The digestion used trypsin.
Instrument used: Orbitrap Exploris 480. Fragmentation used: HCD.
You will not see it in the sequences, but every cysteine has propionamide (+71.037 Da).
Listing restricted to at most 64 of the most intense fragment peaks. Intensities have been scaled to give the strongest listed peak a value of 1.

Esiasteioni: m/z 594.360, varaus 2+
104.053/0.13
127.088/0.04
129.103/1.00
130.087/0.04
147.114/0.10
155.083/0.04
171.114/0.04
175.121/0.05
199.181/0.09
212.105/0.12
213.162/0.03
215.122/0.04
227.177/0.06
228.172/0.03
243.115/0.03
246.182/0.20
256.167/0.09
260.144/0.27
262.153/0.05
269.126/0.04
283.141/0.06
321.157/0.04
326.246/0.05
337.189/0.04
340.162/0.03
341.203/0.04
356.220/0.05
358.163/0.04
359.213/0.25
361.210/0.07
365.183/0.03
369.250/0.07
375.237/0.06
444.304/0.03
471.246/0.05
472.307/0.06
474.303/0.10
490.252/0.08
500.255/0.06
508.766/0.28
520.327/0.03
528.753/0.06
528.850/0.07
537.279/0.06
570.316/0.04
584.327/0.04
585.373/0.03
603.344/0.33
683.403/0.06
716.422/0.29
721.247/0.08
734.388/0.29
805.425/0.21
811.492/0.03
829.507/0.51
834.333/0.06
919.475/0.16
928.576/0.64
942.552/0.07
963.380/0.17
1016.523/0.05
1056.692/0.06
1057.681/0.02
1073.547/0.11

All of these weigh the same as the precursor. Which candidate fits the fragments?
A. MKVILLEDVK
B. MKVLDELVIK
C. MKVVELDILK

A
Matched b and y fragment ions: 9 for A, 6 for B and 5 for C.

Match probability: 0.99
Identified fragments: y1-H2O = 129.103, y8 = 928.576, y7 = 829.507, y6 = 716.422, b2 = 260.144, b3 = 359.213, y2 = 246.182, Imm-M = 104.053, y1 = 147.114, internal IL-CO = 199.181, y4 = 490.252, y3 = 361.210, internal IL = 227.177, internal VIL = 326.246, internal LLED = 471.246, internal LLE = 356.220, y1-NH3 = 130.087, internal LED = 358.163, b3-H2O = 341.203, y7-H2O = 811.492, y9-NH3++ = 520.327, b2-NH3 = 243.115, internal VI = 213.162, y2-H2O = 228.172